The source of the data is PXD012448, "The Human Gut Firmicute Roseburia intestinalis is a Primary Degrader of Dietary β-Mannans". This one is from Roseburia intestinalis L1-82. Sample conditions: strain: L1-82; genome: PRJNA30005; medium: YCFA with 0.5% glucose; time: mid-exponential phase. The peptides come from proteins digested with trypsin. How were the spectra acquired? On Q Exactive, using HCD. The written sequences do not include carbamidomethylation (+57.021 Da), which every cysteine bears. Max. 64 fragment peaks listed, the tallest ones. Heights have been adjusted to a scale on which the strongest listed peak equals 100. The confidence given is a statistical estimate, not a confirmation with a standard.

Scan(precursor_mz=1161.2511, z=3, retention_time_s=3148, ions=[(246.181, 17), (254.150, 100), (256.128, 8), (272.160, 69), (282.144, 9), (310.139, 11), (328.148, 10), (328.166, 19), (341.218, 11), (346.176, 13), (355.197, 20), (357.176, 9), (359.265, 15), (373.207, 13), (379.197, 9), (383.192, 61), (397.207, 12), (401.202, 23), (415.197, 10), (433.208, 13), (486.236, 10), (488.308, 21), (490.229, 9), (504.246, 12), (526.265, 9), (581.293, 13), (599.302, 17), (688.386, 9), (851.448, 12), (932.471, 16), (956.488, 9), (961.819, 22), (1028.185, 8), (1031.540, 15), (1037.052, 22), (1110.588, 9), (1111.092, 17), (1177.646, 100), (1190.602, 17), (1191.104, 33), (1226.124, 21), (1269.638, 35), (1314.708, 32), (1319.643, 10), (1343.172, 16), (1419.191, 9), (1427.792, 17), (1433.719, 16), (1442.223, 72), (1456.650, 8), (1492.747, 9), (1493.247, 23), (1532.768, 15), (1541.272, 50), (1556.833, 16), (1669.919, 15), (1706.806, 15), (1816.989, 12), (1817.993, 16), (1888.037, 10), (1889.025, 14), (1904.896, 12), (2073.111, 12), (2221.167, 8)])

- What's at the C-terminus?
  Lysine, K.

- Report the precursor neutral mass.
  From (m/z − 1.00728) × 3 we get 3480.731 Da.

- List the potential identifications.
  GITEPTPTFSACFGQAFLELHPTKYAEELVK 99%

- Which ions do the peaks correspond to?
  246.181 is y2; 254.150 is b3-H2O; 272.160 is b3; 310.139 is int(TEP-H2O); 328.148 is int(TEP); 328.166 is int(PTF-H2O); 346.176 is int(PTF); 359.265 is y3; 373.207 is a4; 383.192 is b4-H2O; 397.207 is int(PTPT); 401.202 is b4; 433.208 is int(PTFS); 488.308 is y4; 504.246 is int(PTFSA); 581.293 is b6-H2O; 599.302 is b6; 688.386 is y6; 851.448 is y7; 1037.052 is y18^2; 1110.588 is y19^2; 1111.092 is y19^2 isotope; 1177.646 is y10; 1190.602 is y20^2; 1191.104 is y20^2 isotope; 1226.124 is y21^2; 1269.638 is y22^2; 1314.708 is y11; 1343.172 is y23^2; 1427.792 is y12; 1433.719 is y25-NH3^2; 1442.223 is y25^2; 1492.747 is y26^2; 1493.247 is y26^2 isotope; 1532.768 is y27-NH3^2; 1541.272 is y27^2; 1556.833 is y13; 1669.919 is y14; 1816.989 is y15; 1817.993 is y15 isotope; 1888.037 is y16; 1889.025 is y16 isotope; 2073.111 is y18

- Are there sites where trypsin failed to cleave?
  Cleavage did not occur after K24; the total is 1.

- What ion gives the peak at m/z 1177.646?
  That's y10 at m/z 1177.646, in other words the last 10 residues (PTKYAEELVK), charge 1+.

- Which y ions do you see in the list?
  y2, y3, y4, y6, y7, y10, y11, y12, y13, y14, y15, y16, y18, y19, y20, y21, y22, y23, y25, y26 and y27.